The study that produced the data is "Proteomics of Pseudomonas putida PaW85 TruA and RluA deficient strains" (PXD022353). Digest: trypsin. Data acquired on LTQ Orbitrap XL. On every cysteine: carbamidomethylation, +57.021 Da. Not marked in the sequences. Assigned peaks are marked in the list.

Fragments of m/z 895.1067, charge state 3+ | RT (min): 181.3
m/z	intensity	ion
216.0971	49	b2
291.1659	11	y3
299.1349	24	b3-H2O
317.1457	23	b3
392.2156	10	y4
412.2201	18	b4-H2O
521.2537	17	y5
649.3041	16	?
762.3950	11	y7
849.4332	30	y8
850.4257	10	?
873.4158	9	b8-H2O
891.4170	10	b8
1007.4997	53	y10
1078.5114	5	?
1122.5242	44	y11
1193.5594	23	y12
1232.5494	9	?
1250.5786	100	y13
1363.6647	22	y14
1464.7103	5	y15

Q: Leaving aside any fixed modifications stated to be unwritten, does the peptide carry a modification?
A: Modifications to report: none.

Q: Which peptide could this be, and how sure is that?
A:
  SQTIEANFSQLTLGADGTSLQETSGK [almost certain]